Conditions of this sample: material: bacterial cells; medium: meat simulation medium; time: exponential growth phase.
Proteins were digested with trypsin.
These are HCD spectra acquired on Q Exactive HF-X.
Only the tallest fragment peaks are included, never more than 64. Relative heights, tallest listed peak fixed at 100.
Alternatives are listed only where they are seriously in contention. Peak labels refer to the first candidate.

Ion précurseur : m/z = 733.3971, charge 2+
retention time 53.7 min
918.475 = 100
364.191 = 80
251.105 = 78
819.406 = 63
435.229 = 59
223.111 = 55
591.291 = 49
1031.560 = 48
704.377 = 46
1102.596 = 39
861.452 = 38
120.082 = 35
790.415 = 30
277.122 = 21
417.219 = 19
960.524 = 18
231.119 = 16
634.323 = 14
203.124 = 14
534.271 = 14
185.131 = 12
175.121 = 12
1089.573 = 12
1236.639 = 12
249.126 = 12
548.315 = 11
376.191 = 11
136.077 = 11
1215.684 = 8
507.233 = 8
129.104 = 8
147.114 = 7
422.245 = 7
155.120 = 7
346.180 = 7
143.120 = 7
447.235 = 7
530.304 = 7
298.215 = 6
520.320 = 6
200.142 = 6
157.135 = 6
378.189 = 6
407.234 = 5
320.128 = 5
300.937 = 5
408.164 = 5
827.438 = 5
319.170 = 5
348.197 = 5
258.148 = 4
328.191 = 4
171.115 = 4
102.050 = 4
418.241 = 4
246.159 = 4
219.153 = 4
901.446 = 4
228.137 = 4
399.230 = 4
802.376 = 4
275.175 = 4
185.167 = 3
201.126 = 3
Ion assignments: 175.121 y(1), 246.159 y(2), 447.235 y(4), 534.271 y(5), 591.291 y(6), 704.377 y(7), 819.406 y(8), 918.475 y(9), 1031.560 y(10), 1102.596 y(11), 1215.684 y(12), 251.105 b(2), 364.191 b(3), 435.229 b(4), 548.315 b(5), 802.376 y(8)-17, 901.446 y(9)-17, 346.180 b(3)-18, 417.219 b(4)-18, 530.304 b(5)-18, 223.111 a(2), 407.234 a(4), 520.320 a(5), 143.120 internal LG-28, 157.135 internal LA-28, 171.115 internal LG, 185.131 internal LA, 258.148 internal LGS, 298.215 internal LAI, 328.191 internal IVD, 348.197 internal YLA, 399.230 internal AIVD, 136.077 Imm-Y
Best match: SYLAIVDLGSNSAR
Estimated confidence: 99%
Modified residues: none | Formula: C63H104N18O22 | Precursor error: +15.3 ppm | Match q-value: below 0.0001 | Observed mass: 1464.780 Da | Order taken from the database: S1-Y2, N11-S12